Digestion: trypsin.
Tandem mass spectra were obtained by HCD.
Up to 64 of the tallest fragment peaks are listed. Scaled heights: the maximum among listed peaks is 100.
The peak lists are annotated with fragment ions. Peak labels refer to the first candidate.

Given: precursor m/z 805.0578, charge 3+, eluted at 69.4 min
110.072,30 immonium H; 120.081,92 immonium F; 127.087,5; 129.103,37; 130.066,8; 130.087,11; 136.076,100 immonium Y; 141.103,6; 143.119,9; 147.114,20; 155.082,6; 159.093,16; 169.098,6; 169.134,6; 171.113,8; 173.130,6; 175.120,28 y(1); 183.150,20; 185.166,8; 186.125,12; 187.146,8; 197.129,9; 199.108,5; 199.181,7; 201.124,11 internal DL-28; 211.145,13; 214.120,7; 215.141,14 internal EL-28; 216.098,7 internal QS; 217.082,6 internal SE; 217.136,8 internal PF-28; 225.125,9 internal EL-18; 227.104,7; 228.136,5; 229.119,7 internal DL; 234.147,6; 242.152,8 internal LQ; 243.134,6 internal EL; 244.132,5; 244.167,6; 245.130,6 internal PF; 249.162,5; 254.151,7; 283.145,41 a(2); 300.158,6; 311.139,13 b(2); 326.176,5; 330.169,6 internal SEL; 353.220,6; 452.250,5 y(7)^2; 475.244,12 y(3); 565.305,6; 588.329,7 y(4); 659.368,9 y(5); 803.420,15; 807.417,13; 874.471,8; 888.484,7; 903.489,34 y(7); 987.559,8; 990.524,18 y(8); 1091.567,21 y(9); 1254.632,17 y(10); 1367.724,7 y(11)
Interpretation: FYYDLQSELYTSPFAIYHR (0.99)
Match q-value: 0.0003